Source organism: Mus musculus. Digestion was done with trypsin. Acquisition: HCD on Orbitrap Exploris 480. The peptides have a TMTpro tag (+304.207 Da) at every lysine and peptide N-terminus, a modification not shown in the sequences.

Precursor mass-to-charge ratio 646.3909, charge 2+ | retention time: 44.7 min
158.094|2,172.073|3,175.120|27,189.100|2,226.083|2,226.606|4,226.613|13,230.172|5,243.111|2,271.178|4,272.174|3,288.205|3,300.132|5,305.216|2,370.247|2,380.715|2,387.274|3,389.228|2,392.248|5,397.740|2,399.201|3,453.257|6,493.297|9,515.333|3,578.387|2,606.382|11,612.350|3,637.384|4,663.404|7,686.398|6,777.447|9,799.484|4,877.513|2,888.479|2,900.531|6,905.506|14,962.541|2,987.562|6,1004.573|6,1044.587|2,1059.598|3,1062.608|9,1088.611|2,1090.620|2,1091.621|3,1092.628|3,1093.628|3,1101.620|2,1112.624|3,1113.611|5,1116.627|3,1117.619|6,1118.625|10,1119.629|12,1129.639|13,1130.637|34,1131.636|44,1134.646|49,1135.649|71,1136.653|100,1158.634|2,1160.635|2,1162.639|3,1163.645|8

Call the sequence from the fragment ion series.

Since the precursor at m/z 646.3909 has charge 2+, its neutral mass is 1290.767 Da.

The y series is read from the C-terminus and starts from water plus a proton (19.018):
y1 175.120: +156.102 = R
y2 288.205: +113.085 = L/I
y3 387.274: +99.069 = V
y4 515.333: +128.059 = Q
y6 686.398: +171.065 = a gap consistent with G + N
y7 799.484: +113.086 = L/I
y8 900.531: +101.047 = T
Last y ion to MH+: 391.24 = S with the terminal +304.21

Reading the b ions from the N-terminus, with a proton (1.007) as the start:
b1 392.248: +391.241 = S with the terminal +304.21
b2 493.297: +101.049 = T
b3 606.382: +113.085 = L/I
b4 663.404: +57.022 = G
b5 777.447: +114.043 = N
b6 905.506: +128.059 = Q
b7 1004.573: +99.067 = V
Gap between the last b ion and the whole peptide (MH+, less water): 269.19 = a gap consistent with L/I + R

The match is the peptide STIGNQVIR. Its calculated mass is 1290.758 Da. Note that the steps do not separate L from I.

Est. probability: 0.99
Annotated peaks: 158.094 -> y1-NH3, 175.120 -> y1, 271.178 -> y2-NH3, 288.205 -> y2, 300.132 -> int(GNQ), 305.216 -> intact tag, 370.247 -> y3-NH3, 387.274 -> y3, 392.248 -> b1, 399.201 -> int(GNQV), 493.297 -> b2, 515.333 -> y4, 578.387 -> a3, 606.382 -> b3, 612.350 -> y5-NH3, 637.384 -> precursor-H2O++, 663.404 -> b4, 686.398 -> y6, 777.447 -> b5, 799.484 -> y7, 877.513 -> a6, 888.479 -> b6-NH3, 900.531 -> y8, 905.506 -> b6, 1004.573 -> b7